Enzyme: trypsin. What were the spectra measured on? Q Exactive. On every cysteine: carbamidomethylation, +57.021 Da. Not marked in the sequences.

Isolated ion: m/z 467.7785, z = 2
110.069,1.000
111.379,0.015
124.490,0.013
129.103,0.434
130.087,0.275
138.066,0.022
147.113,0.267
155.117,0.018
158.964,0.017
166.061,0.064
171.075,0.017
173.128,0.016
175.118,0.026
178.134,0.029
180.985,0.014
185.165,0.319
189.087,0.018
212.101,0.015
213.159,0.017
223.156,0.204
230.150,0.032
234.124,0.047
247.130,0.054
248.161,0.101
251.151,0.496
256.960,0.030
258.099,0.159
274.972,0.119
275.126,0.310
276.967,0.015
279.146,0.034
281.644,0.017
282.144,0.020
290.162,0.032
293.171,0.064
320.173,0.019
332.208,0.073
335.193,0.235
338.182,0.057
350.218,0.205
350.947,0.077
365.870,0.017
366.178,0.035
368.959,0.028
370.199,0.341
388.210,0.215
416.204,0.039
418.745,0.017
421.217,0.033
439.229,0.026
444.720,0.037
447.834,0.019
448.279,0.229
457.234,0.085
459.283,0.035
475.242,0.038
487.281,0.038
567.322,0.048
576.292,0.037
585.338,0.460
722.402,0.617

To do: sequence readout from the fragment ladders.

Precursor neutral mass is 933.542 Da (m/z 467.7785, charge state 2+).

For the y series, read from the C-terminus and start from water plus a proton (19.018):
y1 147.113: +128.095 = K
y2 248.161: +101.048 = T
y3 335.193: +87.032 = S
y4 448.279: +113.086 = L/I
y5 585.338: +137.059 = H
y6 722.402: +137.064 = H
The last y ion falls 212.15 short of MH+, which corresponds to a gap consistent with L/I + V

Here is the b series, read from the N-terminus and starting from a proton (1.007):
b2 213.159: +212.152 = a gap consistent with L/I + V
b3 350.218: +137.059 = H
b4 487.281: +137.063 = H

Sequence with mass gaps: [212.152 Da]HHLSTK. Leu and Ile weigh the same, so both are written L.

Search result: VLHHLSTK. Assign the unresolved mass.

VL weighs 212.152, for the gap of 212.152.
Total: 933.540 Da calculated, 933.542 Da from the precursor.

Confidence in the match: almost certain
Fragment assignments: imm H at 110.069; y1-H2O at 129.103; y1-NH3 at 130.087; y1 at 147.113; int. ST-H2O at 171.075; a2 at 185.165; int. ST at 189.087; b2 at 213.159; int. LH-CO at 223.156; y2-H2O at 230.150; int. HH-CO at 247.130; y2 at 248.161; int. LH at 251.151; int. HH at 275.126; y5^2+ at 293.171; int. HLS-H2O at 320.173; b3-H2O at 332.208; y3 at 335.193; int. HLS at 338.182; b3 at 350.218; int. LHH at 388.210; int. HLST at 439.229; y4 at 448.279; a4 at 459.283; int. HHLS at 475.242; b4 at 487.281; y5-H2O at 567.322; y5 at 585.338; y6 at 722.402